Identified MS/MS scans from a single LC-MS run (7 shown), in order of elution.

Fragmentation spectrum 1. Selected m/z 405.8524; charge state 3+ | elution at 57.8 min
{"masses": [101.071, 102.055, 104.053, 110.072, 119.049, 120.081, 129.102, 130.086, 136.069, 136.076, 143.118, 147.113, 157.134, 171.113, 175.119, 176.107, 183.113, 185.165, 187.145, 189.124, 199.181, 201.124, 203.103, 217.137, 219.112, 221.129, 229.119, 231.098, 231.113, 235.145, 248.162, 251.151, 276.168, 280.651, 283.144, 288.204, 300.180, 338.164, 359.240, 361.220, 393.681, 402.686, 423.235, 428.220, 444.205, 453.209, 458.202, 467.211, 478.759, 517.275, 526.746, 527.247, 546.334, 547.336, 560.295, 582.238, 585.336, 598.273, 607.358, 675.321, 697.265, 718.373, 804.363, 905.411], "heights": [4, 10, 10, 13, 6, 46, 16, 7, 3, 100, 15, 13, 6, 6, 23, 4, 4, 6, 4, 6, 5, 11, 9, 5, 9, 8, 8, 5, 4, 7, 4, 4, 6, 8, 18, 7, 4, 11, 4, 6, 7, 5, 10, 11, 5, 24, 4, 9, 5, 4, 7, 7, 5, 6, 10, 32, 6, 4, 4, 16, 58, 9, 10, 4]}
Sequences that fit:
1. YFTEDHFTR, confident, 99%
Theoretical neutral mass: 1214.5356 Da; Precursor mass error: -0.2 ppm; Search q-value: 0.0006; Neutral mass: 1214.535 Da
Marked peaks: 136.076: Y immonium, 120.081: F immonium, 453.209: y_7^2+, 175.119: y_1, 283.144: a_2, 675.321: y_5, 110.072: H immonium, 338.164: y_5^2+, 804.363: y_6, 560.295: y_4, 423.235: y_3, 102.055: E immonium, 203.103: internal-TE-CO, 280.651: y_4^2+, 393.681: y_6-H2O^2+, 527.247: y_8^2+ iso1, 526.746: y_8^2+, 276.168: y_2, 402.686: y_6^2+, 231.098: internal-TE, 444.205: y_7-H2O^2+, 905.411: y_7

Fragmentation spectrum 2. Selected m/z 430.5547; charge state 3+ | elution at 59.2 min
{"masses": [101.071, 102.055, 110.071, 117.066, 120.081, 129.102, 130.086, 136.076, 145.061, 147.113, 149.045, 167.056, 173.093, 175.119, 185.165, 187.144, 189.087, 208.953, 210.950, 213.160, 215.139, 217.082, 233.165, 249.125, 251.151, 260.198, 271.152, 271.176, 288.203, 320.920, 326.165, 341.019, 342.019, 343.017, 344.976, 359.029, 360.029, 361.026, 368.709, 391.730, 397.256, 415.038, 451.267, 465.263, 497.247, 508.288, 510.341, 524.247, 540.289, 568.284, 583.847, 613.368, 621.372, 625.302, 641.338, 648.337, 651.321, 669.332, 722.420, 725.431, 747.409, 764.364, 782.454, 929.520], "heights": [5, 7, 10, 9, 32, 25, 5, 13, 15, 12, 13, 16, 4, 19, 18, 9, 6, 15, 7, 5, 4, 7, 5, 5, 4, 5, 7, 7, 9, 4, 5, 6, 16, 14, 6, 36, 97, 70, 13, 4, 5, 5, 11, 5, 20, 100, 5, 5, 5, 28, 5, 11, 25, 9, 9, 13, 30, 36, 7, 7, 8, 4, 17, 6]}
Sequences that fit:
1. SGSEFGGGTLHIK, probable, 90%
Theoretical neutral mass: 1288.6412 Da; Precursor mass error: +0.9 ppm; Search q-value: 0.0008; Neutral mass: 1288.642 Da
Marked peaks: 120.081: F immonium, 129.102: y_1-H2O, 782.454: y_8, 145.061: b_2, 147.113: y_1, 110.071: H immonium, 117.066: a_2, 102.055: E immonium, 725.431: y_7, 929.520: y_9, 260.198: y_2, 130.086: y_1-NH3, 510.341: y_4, 397.256: y_3, 465.263: y_9^2+, 391.730: y_8^2+

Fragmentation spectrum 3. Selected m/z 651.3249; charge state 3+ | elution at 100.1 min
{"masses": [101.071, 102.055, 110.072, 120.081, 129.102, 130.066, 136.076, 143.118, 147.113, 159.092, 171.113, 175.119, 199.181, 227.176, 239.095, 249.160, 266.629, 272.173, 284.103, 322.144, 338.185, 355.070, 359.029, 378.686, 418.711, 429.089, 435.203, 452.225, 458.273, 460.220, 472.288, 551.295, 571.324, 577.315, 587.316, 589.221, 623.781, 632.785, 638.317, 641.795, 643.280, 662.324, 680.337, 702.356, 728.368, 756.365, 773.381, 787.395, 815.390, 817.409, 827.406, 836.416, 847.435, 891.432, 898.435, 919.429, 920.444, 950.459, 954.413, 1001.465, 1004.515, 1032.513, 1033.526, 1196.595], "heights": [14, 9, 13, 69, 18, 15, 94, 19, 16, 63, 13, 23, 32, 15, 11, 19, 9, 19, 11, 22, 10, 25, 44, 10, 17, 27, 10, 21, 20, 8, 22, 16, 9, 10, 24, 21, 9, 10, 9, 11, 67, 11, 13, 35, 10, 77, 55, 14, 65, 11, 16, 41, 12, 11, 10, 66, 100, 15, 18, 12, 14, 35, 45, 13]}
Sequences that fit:
1. RDENQLYIFADDTVPR, confident, 99%
Theoretical neutral mass: 1950.9436 Da; Precursor mass error: +4.8 ppm; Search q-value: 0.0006; Neutral mass: 1950.953 Da
Marked peaks: 920.444: y_8, 136.076: Y immonium, 756.365: b_6, 120.081: F immonium, 643.280: b_5, 919.429: b_7, 773.381: y_7, 1033.526: y_9, 1032.513: b_8, 587.316: y_5, 175.119: y_1, 472.288: y_4, 322.144: b_5^2+, 272.173: y_2, 1004.515: a_8, 101.071: Q immonium, 1196.595: y_10, 891.432: a_7, 378.686: b_6^2+, 728.368: a_6, 898.435: y_15^2+, 102.055: E immonium, 460.220: b_7^2+

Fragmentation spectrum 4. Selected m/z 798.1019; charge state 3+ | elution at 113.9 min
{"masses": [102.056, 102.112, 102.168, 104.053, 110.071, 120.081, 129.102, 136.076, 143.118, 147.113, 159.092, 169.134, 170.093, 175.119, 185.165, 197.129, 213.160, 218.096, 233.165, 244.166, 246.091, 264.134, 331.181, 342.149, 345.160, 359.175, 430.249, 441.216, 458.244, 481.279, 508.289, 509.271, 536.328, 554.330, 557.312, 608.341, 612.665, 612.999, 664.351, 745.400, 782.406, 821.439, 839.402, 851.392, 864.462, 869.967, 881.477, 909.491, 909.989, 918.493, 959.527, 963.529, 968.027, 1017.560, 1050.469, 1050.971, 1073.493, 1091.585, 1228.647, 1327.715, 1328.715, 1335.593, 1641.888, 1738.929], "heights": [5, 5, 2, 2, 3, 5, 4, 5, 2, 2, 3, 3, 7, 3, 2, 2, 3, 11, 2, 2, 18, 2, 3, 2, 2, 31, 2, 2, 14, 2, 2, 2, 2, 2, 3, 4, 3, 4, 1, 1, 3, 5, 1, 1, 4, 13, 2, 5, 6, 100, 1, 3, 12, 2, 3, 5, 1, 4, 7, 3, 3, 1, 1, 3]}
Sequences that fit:
1. NMLVVPPGSGIVHQVNLEYLGR, confident, 99%
Theoretical neutral mass: 2391.2733 Da; Precursor mass error: +4.4 ppm; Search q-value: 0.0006; Neutral mass: 2391.284 Da
Marked peaks: 918.493: y_17^2+, 359.175: b_3, 246.091: b_2, 458.244: b_4, 869.967: y_16^2+, 968.027: y_18^2+, 218.096: a_2, 1228.647: y_10, 909.989: y_17-H2O^2+ iso1, 136.076: Y immonium, 102.056: E immonium, 821.439: y_15^2+, 909.491: y_17-H2O^2+, 1091.585: y_9, 864.462: y_7, 331.181: a_3, 213.160: internal-LV, 1738.929: y_16, 1328.715: y_11 iso1, 175.119: y_1, 1327.715: y_11, 169.134: internal-VP-CO, 963.529: y_8, 557.312: b_5, 110.071: H immonium, 197.129: internal-VP, 509.271: internal-PPGSGI, 508.289: y_4, 185.165: internal-LV-CO, 441.216: b_4-NH3, 342.149: b_3-NH3, 1017.560: y_19^2+, 104.053: M immonium, 430.249: a_4

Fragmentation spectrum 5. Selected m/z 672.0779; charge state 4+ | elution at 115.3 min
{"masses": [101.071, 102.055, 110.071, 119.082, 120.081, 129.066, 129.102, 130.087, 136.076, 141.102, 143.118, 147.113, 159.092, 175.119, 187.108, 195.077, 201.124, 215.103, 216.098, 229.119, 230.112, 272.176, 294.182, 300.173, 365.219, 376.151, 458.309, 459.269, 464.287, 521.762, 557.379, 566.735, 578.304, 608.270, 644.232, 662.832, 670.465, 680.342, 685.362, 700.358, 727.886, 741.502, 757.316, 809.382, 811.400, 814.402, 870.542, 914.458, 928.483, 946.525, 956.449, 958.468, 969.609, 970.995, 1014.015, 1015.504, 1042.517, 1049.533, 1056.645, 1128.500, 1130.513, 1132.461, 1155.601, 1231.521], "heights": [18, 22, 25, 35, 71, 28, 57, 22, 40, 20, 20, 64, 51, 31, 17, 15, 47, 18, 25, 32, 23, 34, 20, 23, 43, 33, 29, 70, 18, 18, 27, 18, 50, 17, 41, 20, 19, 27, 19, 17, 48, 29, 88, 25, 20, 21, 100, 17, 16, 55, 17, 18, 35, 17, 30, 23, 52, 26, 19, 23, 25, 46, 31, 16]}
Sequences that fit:
1. FDEHDIPYDVLWLDIEHTDGKK, probable, 90%
Theoretical neutral mass: 2684.2758 Da; Precursor mass error: +2.5 ppm; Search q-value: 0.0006; Neutral mass: 2684.282 Da
Marked peaks: 757.316: b_6, 120.081: F immonium, 147.113: y_1, 129.102: y_1-H2O, 1042.517: y_9, 159.092: W immonium, 578.304: y_10^2+, 727.886: y_12^2+, 1132.461: b_9, 644.232: b_5, 136.076: Y immonium, 376.151: internal-PYD, 1155.601: y_10, 110.071: H immonium, 102.055: E immonium, 130.087: y_1-NH3, 814.402: y_7, 662.832: y_11-NH3^2+, 685.362: y_6, 521.762: y_9^2+, 566.735: b_9^2+, 1231.521: b_10

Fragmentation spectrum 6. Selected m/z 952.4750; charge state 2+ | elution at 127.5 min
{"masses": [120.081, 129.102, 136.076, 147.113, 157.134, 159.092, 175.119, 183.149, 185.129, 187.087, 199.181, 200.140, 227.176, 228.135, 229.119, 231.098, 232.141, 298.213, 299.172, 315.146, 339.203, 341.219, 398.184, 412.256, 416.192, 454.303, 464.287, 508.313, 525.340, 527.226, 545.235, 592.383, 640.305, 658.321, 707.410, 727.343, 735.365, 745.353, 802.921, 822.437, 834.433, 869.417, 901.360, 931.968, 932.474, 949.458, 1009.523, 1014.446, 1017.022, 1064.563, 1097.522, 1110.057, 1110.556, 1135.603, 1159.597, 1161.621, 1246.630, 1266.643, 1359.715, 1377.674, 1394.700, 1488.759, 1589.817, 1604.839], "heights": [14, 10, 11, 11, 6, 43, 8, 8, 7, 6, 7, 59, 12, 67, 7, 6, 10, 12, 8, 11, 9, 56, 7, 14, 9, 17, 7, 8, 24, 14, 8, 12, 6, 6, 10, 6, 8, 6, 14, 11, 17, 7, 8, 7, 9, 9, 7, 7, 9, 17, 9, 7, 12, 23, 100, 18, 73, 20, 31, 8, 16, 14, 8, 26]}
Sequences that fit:
1. GAWTELSPLDVMQMLGR, confident, 99%
Theoretical neutral mass: 1902.9332 Da; Precursor mass error: +1.2 ppm; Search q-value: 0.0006; Neutral mass: 1902.935 Da
Marked peaks: 1159.597: y_10, 1246.630: y_11, 159.092: W immonium, 1359.715: y_12, 834.433: y_7, 527.226: b_5-H2O, 1488.759: y_13, 315.146: b_3, 232.141: y_2, 949.458: y_8, 416.192: b_4, 1589.817: y_14, 175.119: y_1, 735.365: y_6, 545.235: b_5, 398.184: b_4-H2O, 658.321: b_6, 727.343: b_7-H2O, 745.353: b_7, 640.305: b_6-H2O

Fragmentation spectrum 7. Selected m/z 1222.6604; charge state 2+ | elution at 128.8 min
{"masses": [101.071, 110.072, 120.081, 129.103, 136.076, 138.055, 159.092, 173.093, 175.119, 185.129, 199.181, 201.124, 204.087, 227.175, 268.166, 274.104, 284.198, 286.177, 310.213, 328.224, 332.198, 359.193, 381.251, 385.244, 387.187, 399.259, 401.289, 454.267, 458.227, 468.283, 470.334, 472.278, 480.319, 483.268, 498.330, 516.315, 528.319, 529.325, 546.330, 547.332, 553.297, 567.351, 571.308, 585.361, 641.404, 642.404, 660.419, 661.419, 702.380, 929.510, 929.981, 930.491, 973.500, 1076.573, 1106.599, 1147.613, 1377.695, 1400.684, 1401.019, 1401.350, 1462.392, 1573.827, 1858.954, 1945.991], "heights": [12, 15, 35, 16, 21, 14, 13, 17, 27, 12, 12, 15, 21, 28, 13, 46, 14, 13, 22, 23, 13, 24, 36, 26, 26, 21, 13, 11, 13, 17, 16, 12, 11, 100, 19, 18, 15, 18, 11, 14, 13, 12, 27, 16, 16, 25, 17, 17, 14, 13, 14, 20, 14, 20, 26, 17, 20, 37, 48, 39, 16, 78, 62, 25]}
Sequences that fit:
1. LLTAVSPSTPVTEAFNLADDILR picked at isotope +1, probable, 90%
Theoretical neutral mass: 2442.3006 Da; Neutral mass: 2443.306 Da (M+1 peak)
Marked peaks: 1573.827: y_14, 1858.954: y_17, 381.251: b_4-H2O, 120.081: F immonium, 227.175: b_2, 175.119: y_1, 385.244: internal-LTAV, 1945.991: y_18, 359.193: internal-TAVS, 328.224: b_3, 310.213: b_3-H2O, 399.259: b_4, 930.491: y_17^2+ iso1, 1377.695: y_12, 1076.573: y_9, 498.330: b_5, 516.315: y_4, 1147.613: y_10, 470.334: a_5, 585.361: b_6, 929.981: y_17^2+, 702.380: y_6, 973.500: y_18^2+, 929.510: y_8, 286.177: internal-LTA, 401.289: y_3, 268.166: internal-LTA-H2O, 199.181: a_2, 567.351: b_6-H2O, 480.319: b_5-H2O

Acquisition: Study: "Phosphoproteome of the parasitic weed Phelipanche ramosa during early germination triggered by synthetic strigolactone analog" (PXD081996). Sample details: organism: Phelipanche ramosa; material: seeds. The protease here was trypsin. MS/MS on Orbitrap Exploris 240, fragmentation by HCD.